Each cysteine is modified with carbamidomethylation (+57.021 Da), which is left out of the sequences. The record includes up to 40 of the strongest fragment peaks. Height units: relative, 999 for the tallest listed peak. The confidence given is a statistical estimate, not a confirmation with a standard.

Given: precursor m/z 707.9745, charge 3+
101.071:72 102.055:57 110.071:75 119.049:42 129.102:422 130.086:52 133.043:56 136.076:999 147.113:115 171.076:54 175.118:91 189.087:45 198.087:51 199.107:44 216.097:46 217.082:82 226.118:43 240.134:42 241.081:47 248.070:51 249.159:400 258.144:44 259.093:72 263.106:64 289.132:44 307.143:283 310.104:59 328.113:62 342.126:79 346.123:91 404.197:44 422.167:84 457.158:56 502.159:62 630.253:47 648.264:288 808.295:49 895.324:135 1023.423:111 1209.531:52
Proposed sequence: YLQSEEYSVKSCPEDCK
P(correct): 99%
Elemental formula: C89H136N22O34S2
Intensity explained: 84%
Cleavages seen: 8 of 16
Neutral mass: 2120.902 Da
Fragment assignments: {"immonium Y": 136.08, "y1-H2O": 129.10, "a2": 249.16, "y5": 648.26, "y2": 307.14, "y7": 895.32, "y1": 147.11, "y8": 1023.42, "internal SEE": 346.12, "y3": 422.17, "internal SE": 217.08, "immonium Q": 101.07, "internal EE": 259.09, "internal CPED": 502.16, "internal SEE-H2O": 328.11, "immonium E": 102.06, "immonium C(cam)": 133.04, "y10": 1209.53, "y1-NH3": 130.09, "internal QS-H2O": 198.09, "internal SC": 248.07, "y6": 808.30, "y5-H2O": 630.25, "internal EE-H2O": 241.08, "internal QS": 216.10, "internal SE-CO": 189.09, "y2-H2O": 289.13}

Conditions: Experimental condition: run type: standard. The method of fragmentation was HCD. These are synthetic peptides, not a digest.